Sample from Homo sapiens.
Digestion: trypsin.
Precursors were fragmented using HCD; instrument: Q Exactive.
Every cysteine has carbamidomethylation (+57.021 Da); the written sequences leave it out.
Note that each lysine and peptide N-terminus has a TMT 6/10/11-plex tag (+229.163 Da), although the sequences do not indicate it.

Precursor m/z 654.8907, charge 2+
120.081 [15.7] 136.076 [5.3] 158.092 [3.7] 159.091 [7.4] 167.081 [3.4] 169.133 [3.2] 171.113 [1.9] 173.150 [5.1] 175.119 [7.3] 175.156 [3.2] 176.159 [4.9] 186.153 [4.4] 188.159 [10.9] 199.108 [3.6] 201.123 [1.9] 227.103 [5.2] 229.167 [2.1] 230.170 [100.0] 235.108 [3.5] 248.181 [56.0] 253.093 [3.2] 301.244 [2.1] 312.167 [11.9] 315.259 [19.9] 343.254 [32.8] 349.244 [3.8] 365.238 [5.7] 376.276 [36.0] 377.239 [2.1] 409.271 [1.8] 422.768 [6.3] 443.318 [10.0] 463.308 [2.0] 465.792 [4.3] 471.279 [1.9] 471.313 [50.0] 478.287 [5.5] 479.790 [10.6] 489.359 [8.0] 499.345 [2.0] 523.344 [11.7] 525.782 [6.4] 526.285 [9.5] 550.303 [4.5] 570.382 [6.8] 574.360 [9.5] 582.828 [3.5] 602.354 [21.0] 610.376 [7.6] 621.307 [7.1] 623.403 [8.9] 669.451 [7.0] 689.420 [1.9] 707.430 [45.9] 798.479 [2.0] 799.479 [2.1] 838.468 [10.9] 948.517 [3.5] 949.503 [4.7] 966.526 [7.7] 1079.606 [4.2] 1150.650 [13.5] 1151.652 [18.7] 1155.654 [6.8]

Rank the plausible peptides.
1. LQMPSFK [firm, 99%]

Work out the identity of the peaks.
immonium F 120.081, tag ion 230.170, internal SF 235.108, a1 315.259, b1 343.254, y1 376.276, a2 443.318, b2 471.313, y2 523.344, a3 574.360, b3 602.354, y3 610.376, y4-H2O 689.420, y4 707.430, y5 838.468, y6-H2O 948.517, y6-NH3 949.503, y6 966.526